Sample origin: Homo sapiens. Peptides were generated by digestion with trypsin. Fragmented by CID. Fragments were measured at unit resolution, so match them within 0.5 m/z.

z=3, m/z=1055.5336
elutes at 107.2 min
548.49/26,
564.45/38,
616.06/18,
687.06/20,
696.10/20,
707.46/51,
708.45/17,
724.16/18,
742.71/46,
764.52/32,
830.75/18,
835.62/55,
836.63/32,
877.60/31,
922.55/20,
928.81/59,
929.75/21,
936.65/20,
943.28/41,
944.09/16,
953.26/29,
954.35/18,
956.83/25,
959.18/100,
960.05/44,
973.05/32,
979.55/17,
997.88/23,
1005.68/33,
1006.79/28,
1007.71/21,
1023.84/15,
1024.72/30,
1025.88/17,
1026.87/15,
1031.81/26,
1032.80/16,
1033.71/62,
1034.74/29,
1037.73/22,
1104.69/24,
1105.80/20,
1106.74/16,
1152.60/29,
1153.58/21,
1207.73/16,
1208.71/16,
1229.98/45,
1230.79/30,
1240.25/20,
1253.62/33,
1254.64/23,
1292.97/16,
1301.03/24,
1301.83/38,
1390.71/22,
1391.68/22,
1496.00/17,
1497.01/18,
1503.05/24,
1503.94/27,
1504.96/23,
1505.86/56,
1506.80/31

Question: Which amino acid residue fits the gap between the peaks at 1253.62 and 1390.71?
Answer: The spacing of 137.09 matches histidine (H), whose residue mass is 137.06.

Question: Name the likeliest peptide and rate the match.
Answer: [+304.2071]-STVDGLQVTQLNVDHTTENEDELFR [confident]

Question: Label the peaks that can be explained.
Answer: 1505.86 y12 | 707.46 b4 | 1229.98 y21^2 | 564.45 y4 | 1253.62 y10 | 1005.68 b7 | 764.52 b5 | 1506.80 y12 iso1 | 877.60 b6 | 1152.60 y9 | 956.83 b15^2 | 1104.69 b8 | 1254.64 y10 iso1 | 1391.68 y11 iso1 | 1390.71 y11 | 1153.58 y9 iso1 | 922.55 y7 | 1105.80 b8 iso1 | 696.10 y11^2 | 830.75 b13^2 | 1496.00 b24^2 | 708.45 b4 iso1

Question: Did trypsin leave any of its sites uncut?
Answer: None present.

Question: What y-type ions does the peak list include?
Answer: y4, y7, y9, y10, y11, y12 and y21.

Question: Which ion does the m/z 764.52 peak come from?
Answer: The peak at m/z 764.52 comes from b5, that is, the first 5 residues (STVDG), charge 1+.

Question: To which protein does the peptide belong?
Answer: TGF-beta-activated kinase 1 and MAP3K7-binding protein 1 (TAB1, Q15750), residues 193 to 217.